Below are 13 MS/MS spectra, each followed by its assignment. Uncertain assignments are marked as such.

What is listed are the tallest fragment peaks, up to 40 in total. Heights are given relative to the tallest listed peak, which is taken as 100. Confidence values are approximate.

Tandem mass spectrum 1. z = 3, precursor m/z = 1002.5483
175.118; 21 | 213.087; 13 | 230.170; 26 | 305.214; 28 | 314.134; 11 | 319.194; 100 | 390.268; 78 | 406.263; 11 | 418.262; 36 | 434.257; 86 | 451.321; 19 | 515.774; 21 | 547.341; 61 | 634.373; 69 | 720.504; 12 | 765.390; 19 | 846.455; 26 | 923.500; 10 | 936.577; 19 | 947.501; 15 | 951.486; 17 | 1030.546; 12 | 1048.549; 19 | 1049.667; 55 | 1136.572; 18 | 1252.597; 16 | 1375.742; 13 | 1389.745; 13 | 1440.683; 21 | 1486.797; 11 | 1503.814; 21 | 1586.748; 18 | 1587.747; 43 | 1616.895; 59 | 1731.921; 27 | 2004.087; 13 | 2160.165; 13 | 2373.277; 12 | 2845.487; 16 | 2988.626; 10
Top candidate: [TMTpro]-EISPDTTLLDLQN[Ammonia-loss]NDISELRK[TMTpro], 0.35 or [TMTpro]-EISPDTTLLDLQNN[Ammonia-loss]DISELRK[TMTpro], 0.35 or [TMTpro]-EISPDTTLLDLQ[Ammonia-loss]NNDISELRK[TMTpro], 0.05
Localization is not certain.
Matched peaks (first sequence): 451.321 is y1, 720.504 is y3, 936.577 is y5, 1049.667 is y6, 1375.742 is y9, 1503.814 is y10, 1616.895 is y11, 1731.921 is y12, 434.257 is b1, 547.341 is b2, 634.373 is b3, 846.455 is b5, 947.501 is b6, 1048.549 is b7, 1389.745 is b10, 1030.546 is b7-H2O, 406.263 is a1, 213.087 is int. PD, 314.134 is int. PDT, 305.214 is intact tag

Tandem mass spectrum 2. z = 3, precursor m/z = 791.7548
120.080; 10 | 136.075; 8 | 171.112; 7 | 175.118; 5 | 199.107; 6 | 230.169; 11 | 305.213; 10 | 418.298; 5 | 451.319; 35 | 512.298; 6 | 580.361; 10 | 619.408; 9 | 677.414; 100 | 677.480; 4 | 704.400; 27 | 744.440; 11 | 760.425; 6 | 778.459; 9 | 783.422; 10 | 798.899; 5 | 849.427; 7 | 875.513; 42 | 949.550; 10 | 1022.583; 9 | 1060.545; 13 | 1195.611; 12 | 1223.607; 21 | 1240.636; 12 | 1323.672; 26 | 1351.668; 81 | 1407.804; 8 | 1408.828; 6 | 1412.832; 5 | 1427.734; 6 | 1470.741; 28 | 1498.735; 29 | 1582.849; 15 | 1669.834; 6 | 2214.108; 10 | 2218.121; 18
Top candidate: [TMTpro]-ARGDGPW[Oxidation]YQFPTPEK[TMTpro], 0.40 or [TMTpro]-ARGDGP[Oxidation]WYQFPTPEK[TMTpro], 0.30
Localization is not certain.
Matched peaks (first sequence): 451.319 is y1, 580.361 is y2, 677.414 is y3, 778.459 is y4, 875.513 is y5, 1022.583 is y6, 704.400 is b4, 1060.545 is b7, 1223.607 is b8, 1351.668 is b9, 1498.735 is b10, 1195.611 is a8, 1323.672 is a9, 1470.741 is a10, 171.112 is int. PT-CO, 199.107 is int. PT, 120.080 is immonium F, 136.075 is immonium Y, 305.213 is intact tag

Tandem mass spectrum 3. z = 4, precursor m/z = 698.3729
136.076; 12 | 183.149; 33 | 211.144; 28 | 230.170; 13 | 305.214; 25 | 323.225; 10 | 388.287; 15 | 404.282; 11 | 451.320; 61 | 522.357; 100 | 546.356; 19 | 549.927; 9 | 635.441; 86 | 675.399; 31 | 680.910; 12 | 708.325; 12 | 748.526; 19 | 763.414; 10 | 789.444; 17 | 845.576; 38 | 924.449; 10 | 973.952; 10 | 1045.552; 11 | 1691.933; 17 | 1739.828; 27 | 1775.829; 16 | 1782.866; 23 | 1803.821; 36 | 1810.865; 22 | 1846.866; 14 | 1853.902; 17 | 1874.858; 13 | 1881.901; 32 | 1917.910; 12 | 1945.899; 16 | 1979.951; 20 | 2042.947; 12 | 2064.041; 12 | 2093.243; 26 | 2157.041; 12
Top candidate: [TMTpro]-VAAENM[Oxidation]YGVGEPVQAAPIIAK[TMTpro] and a calcium ion in place of two protons (+37.947 Da), position not fixed by the fragments, 0.75 or [TMTpro]-VAAENMYGVGEP[Oxidation]VQAAPIIAK[TMTpro], carrying a calcium ion in place of two protons (+37.947 Da) at an undetermined site, 0.15
Localization is not certain.
Matched peaks (first sequence): 451.320 is y1, 522.357 is y2, 635.441 is y3, 748.526 is y4, 845.576 is y5, 1691.933 is y14, 404.282 is b1, 546.356 is b3, 675.399 is b4, 789.444 is b5, 1803.821 is b14, 1874.858 is b15, 1945.899 is b16, 2042.947 is b17, 1739.828 is b14-CH4SO, 1810.865 is b15-CH4SO, 1881.901 is b16-CH4SO, 1775.829 is a14, 1846.866 is a15, 1917.910 is a16, 183.149 is int. PI-CO, 211.144 is int. PI, 136.076 is immonium Y, 305.214 is intact tag

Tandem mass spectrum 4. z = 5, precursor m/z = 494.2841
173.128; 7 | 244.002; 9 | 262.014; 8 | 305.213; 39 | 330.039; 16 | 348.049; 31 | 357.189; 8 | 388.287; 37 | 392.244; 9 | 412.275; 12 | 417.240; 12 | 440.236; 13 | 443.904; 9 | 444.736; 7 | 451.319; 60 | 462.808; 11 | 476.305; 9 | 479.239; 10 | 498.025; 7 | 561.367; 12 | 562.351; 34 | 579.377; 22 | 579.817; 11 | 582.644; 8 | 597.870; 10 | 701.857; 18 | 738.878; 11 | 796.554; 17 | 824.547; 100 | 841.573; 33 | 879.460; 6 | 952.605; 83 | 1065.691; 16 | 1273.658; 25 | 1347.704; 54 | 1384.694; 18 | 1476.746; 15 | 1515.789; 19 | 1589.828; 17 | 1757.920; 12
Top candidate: [TMTpro]-SK[TMTpro]QLEDELVSLQK[TMTpro] and a calcium ion in place of two protons (+37.947 Da), position not fixed by the fragments, 0.90
Matched peaks: 451.319 is y1, 579.377 is y2, 1273.658 is y8, 701.857 is y9(2+), 1515.789 is y10, 392.244 is b1, 824.547 is b2, 952.605 is b3, 1065.691 is b4, 597.870 is b5(2+), 1347.704 is b6, 1476.746 is b7, 738.878 is b7(2+), 1589.828 is b8, 561.367 is y2-H2O, 562.351 is y2-NH3, 1384.694 is y9-H2O, 1757.920 is b10-H2O, 879.460 is b10-H2O(2+), 796.554 is a2, 305.213 is intact tag

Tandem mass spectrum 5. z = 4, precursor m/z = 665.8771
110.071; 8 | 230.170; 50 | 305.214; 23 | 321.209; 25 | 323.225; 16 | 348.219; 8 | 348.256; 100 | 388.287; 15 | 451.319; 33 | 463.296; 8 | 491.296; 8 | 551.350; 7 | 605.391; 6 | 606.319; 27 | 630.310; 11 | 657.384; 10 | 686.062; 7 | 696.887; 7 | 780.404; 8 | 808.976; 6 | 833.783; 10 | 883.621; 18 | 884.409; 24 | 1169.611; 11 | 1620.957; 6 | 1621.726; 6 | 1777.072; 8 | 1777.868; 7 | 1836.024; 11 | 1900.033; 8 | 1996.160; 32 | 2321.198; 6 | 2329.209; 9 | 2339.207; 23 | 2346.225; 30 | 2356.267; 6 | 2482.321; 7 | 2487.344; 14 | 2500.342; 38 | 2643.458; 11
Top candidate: [TMTpro]-WDYDK[TMTpro]NEW[Dioxidation]K[TMTpro]K[TMTpro], 0.90
Mods: a TMTpro tag on the N-terminus, a TMTpro tag on K5, dioxidation on W8, a TMTpro tag on K9 and a TMTpro tag on K10
Theoretical neutral mass: 2659.4752 Da
Error: +1.5 ppm
Bond coverage: 6 of 9
Matched peaks: 451.319 is y1, 883.621 is y2, 551.350 is y3(2+), 1777.072 is y6, 491.296 is b1, 606.319 is b2, 884.409 is b4, 780.404 is b7(2+), 1777.868 is b8, 463.296 is a1, 305.214 is intact tag

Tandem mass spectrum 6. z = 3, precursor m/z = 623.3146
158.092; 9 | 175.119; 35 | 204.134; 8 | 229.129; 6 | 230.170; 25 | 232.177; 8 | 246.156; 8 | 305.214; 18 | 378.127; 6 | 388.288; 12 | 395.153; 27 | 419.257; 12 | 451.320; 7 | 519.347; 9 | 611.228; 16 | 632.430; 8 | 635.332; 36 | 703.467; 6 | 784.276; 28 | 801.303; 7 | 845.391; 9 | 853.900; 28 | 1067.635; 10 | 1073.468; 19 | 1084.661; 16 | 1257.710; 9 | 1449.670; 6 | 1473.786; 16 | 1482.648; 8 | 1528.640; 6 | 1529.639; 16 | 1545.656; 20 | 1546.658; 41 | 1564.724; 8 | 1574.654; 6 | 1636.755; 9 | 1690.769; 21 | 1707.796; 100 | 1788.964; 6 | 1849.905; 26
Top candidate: [+304.2071]-NTDK[+304.2071]W[+3.9949]SEC[+45.9877]AR, 0.40
Matched peaks: 175.119 is y1, 246.156 is y2, 395.153 is y3, 611.228 is y5, 801.303 is y6, 1449.670 is y9, 419.257 is b1, 635.332 is b3, 1067.635 is b4, 1257.710 is b5, 1473.786 is b7, 158.092 is y1-NH3, 229.129 is y2-NH3, 378.127 is y3-NH3, 784.276 is y6-NH3, 305.214 is intact tag

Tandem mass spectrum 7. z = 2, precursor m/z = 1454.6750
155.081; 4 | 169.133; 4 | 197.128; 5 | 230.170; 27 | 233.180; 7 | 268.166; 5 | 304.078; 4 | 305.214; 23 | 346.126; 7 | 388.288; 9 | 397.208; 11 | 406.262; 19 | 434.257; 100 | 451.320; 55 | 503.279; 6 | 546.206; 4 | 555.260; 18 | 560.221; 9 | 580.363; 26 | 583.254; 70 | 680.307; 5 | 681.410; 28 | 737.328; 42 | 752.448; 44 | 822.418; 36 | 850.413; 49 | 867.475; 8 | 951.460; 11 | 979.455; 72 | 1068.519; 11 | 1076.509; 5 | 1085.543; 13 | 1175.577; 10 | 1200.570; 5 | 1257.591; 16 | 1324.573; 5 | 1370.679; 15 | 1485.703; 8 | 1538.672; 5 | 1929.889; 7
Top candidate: [+304.2071]-EC[+45.9877]PGIEPVC[+45.9877]VDLGDW[+31.9898]DATEK[+304.2071], 0.40
Matched peaks: 451.320 is y1, 580.363 is y2, 681.410 is y3, 752.448 is y4, 867.475 is y5, 1085.543 is y6, 1200.570 is y7, 1257.591 is y8, 1370.679 is y9, 1485.703 is y10, 1929.889 is y14, 434.257 is b1, 583.254 is b2, 680.307 is b3, 737.328 is b4, 850.413 is b5, 979.455 is b6, 1076.509 is b7, 1175.577 is b8, 1324.573 is b9, 1538.672 is b11, 1068.519 is y6-NH3, 406.262 is a1, 555.260 is a2, 822.418 is a5, 951.460 is a6, 155.081 is int. PG, 169.133 is int. PV-CO, 197.128 is int. PV, 268.166 is int. PGI, 304.078 is int. C[+45.9877]PG, 346.126 is int. PVC[+45.9877], 397.208 is int. PGIE, 560.221 is int. PVC[+45.9877]VD, 305.214 is intact tag

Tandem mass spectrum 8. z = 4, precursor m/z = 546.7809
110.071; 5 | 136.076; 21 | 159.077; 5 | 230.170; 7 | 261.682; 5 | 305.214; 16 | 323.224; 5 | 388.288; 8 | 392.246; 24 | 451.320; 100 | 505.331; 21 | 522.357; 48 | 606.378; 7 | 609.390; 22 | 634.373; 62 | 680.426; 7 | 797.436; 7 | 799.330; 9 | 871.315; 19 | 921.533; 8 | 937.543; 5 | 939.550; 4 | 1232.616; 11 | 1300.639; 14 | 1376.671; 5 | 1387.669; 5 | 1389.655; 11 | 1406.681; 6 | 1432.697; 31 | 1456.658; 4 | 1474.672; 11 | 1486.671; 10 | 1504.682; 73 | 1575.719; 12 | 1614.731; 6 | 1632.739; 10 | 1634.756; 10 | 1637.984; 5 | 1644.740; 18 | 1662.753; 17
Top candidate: [TMTpro]-SIEYSPQLEDASAK[TMTpro], carrying a calcium ion in place of two protons (+37.947 Da) at an undetermined site, 0.90
Matched peaks: 451.320 is y1, 522.357 is y2, 261.682 is y2(2+), 609.390 is y3, 680.426 is y4, 1300.639 is y9, 1387.669 is y10, 392.246 is b1, 505.331 is b2, 634.373 is b3, 797.436 is b4, 1389.655 is b9, 1504.682 is b10, 1575.719 is b11, 1662.753 is b12, 1486.671 is b10-H2O, 1644.740 is b12-H2O, 606.378 is a3, 1634.756 is a12, 159.077 is int. AS, 136.076 is immonium Y, 305.214 is intact tag

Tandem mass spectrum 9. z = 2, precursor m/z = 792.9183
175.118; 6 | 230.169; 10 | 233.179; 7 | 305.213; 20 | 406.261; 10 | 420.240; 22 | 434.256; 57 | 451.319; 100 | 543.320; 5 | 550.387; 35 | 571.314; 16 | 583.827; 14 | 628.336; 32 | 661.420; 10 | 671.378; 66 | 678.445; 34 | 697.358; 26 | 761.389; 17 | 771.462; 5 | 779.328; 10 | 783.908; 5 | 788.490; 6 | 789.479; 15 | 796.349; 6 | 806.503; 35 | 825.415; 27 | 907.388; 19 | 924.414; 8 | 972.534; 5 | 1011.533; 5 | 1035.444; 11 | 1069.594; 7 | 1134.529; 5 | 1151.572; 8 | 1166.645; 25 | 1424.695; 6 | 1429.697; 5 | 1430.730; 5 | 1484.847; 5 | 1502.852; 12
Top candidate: [+304.2071]-EHGC[+47.9847]QQVK[+304.2071], 0.40
Matched peaks: 451.319 is y1, 550.387 is y2, 678.445 is y3, 806.503 is y4, 1151.572 is y7, 434.256 is b1, 571.314 is b2, 628.336 is b3, 779.328 is b4, 907.388 is b5, 1035.444 is b6, 661.420 is y3-NH3, 788.490 is y4-H2O, 789.479 is y4-NH3, 406.261 is a1, 543.320 is a2, 783.908 is precursor-H2O(2+), 305.213 is intact tag

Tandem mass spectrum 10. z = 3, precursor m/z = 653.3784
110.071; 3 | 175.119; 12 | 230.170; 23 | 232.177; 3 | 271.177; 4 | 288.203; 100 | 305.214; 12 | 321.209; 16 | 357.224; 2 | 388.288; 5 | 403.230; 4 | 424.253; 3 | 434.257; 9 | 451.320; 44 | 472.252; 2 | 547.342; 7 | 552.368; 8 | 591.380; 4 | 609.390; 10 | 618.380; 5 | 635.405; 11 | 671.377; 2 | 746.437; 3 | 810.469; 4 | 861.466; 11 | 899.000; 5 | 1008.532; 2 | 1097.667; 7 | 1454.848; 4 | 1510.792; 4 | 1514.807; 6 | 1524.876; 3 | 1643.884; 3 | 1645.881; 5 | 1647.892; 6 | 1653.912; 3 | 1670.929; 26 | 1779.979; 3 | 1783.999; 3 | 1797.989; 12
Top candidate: unassigned

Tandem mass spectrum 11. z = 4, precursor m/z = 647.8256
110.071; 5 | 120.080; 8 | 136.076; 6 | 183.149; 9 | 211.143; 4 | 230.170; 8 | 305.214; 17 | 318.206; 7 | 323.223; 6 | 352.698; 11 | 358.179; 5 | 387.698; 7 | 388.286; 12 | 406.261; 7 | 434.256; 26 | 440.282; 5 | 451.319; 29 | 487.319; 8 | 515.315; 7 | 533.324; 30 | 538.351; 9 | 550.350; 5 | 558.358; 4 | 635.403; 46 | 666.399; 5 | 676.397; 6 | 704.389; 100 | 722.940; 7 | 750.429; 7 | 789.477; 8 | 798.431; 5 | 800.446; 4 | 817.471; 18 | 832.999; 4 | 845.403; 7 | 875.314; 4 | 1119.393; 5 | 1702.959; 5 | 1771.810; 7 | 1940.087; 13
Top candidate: [TMTpro]-EVNGLPIM[Oxidation]ESNYFDPSK[TMTpro] + an aluminium ion in place of three protons (+23.958 Da) (site open), 0.65 or [TMTpro]-EVNGLP[Oxidation]IMESNYFDPSK[TMTpro], carrying an aluminium ion in place of three protons (+23.958 Da) at an undetermined site, 0.25
Localization is not certain.
Matched peaks (first sequence): 451.319 is y1, 538.351 is y2, 635.403 is y3, 318.206 is y3(2+), 387.698 is y4(2+), 1771.810 is y12, 434.256 is b1, 533.324 is b2, 704.389 is b4, 817.471 is b5, 515.315 is b2-H2O, 800.446 is b5-NH3, 406.261 is a1, 676.397 is a4, 789.477 is a5, 183.149 is int. LP-CO, 211.143 is int. LP, 358.179 is int. PIM[Oxidation], 120.080 is immonium F, 136.076 is immonium Y, 305.214 is intact tag

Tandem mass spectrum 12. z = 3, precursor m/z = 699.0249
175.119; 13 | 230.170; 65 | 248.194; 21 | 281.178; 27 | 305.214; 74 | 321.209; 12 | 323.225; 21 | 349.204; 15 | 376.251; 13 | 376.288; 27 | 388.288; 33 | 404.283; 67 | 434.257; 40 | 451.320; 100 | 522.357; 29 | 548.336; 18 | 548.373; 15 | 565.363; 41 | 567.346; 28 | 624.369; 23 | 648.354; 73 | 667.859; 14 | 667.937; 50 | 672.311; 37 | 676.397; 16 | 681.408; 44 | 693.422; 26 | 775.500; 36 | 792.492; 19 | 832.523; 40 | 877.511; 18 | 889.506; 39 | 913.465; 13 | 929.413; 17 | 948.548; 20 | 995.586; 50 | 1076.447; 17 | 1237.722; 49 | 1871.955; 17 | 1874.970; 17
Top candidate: [TMTpro]-EVDEQM[Oxidation]LNVQNK[TMTpro] with an aluminium ion in place of three protons (+23.958 Da) (unlocalised), 0.90
Matched peaks: 451.320 is y1, 565.363 is y2, 693.422 is y3, 792.492 is y4, 434.257 is b1, 648.354 is b3, 929.413 is b5, 1076.447 is b6, 548.336 is y2-NH3, 676.397 is y3-NH3, 889.506 is y5-NH3, 305.214 is intact tag

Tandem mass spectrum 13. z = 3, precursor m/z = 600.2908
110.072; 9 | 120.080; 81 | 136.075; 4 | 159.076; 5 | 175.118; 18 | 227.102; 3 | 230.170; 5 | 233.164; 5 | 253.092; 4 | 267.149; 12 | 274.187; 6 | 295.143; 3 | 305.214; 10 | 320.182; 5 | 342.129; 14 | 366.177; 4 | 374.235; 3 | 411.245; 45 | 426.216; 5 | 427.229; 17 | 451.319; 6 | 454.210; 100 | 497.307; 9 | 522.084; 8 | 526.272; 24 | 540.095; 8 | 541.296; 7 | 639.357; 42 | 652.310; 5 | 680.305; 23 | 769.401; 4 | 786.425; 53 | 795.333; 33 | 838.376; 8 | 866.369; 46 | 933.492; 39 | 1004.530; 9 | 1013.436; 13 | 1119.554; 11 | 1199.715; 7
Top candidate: [+304.2071]-C[+45.9877]PEN[+0.9840]AFFLDHVR, 0.90
Matched peaks: 175.118 is y1, 274.187 is y2, 411.245 is y3, 526.272 is y4, 639.357 is y5, 320.182 is y5(2+), 786.425 is y6, 933.492 is y7, 1004.530 is y8, 1119.554 is y9, 454.210 is b1, 680.305 is b3, 795.333 is b4, 866.369 is b5, 1013.436 is b6, 769.401 is y6-NH3, 426.216 is a1, 652.310 is a3, 838.376 is a5, 227.102 is int. PE, 253.092 is int. DH, 267.149 is int. FF-CO, 295.143 is int. FF, 342.129 is int. PEN[+0.9840], 366.177 is int. LDH, 110.072 is immonium H, 120.080 is immonium F, 305.214 is intact tag

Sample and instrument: Sample from Mus musculus. Proteins were proteolysed with trypsin. Run on Orbitrap Fusion Lumos.